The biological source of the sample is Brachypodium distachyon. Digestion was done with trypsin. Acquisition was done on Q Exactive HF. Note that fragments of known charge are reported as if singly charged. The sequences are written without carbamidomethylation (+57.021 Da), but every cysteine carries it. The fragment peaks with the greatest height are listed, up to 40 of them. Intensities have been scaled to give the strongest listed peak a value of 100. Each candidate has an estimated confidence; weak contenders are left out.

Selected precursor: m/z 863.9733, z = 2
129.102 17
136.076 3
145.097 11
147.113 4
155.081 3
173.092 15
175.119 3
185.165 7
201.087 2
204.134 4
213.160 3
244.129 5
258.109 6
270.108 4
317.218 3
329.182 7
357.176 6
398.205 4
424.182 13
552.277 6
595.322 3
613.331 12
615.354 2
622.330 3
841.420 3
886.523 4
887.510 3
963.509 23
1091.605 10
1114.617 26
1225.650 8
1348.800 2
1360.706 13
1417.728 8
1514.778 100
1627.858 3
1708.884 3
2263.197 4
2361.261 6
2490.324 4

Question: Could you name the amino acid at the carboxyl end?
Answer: Residue: arginine (R).

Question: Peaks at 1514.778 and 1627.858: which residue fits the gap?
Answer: A residue mass of 113.084, that of leucine or isoleucine (L/I), matches the observed gap of 113.080.

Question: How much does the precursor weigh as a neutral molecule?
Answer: That works out to 1725.932 Da: (m/z − 1.00728) × 2.

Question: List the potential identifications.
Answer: VIPGPGDKPMIGVQYR 99%

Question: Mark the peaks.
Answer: {"136.076": "Imm-Y", "155.081": "int(PG)", "175.119": "y1", "185.165": "a2", "213.160": "b2", "244.129": "int(DK)", "270.108": "int(PGD)", "398.205": "int(PGDK)", "424.182": "int(PGPGD)", "552.277": "int(PGPGDK)", "622.330": "y5", "963.509": "y8", "1091.605": "y9", "1360.706": "y12", "1417.728": "y13", "1514.778": "y14", "1627.858": "y15"}

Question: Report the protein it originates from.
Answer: Uncharacterized protein (LOC100827922, I1H6Y3), residues 97 to 112.

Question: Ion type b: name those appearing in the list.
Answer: b2.